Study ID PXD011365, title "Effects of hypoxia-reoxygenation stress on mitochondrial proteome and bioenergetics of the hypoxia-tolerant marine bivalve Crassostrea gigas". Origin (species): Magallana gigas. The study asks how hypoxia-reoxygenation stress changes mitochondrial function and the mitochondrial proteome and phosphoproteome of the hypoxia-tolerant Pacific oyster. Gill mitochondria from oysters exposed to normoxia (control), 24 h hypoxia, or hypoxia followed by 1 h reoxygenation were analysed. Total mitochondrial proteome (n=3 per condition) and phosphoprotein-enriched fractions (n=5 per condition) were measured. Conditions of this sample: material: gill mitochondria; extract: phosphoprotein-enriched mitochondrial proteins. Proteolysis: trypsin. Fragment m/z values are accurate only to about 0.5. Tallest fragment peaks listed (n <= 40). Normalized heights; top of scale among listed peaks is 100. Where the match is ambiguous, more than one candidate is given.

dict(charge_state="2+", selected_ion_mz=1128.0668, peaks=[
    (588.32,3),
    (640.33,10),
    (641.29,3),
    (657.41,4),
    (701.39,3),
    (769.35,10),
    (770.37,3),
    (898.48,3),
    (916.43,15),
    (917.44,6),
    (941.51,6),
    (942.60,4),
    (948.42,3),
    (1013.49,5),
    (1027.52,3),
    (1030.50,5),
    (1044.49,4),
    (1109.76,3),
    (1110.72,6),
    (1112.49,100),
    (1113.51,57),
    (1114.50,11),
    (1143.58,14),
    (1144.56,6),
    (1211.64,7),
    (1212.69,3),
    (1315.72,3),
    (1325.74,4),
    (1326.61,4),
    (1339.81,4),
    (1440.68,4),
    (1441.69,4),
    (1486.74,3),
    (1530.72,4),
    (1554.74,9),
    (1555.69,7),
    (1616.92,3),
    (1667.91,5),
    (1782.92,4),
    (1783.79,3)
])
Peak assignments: y9 = 1112.49; y9 iso1 = 1113.51; y7 = 916.43; b10 = 1143.58; y5 = 640.33; y6 = 769.35; y13 = 1554.74; y13 iso1 = 1555.69; y10 = 1211.64; b10 iso1 = 1144.56; y7 iso1 = 917.44; y14 = 1667.91; y12 iso1 = 1441.69; y12 = 1440.68; b9 = 1044.49; y15 = 1782.92; y11 = 1325.74; b12 = 1339.81; y6 iso1 = 770.37; y15 iso1 = 1783.79; b5 = 588.32; b6 = 701.39; y16^2 = 948.42; y7-H2O = 898.48; b9-NH3 = 1027.52; y5 iso1 = 641.29; b13 = 1486.74
Candidate: IFVIDINDNVPVFESTNYR (0.99)
Elemental formula: C103H155N25O32
Bond coverage: 11 of 18
Observed mass: 2254.119 Da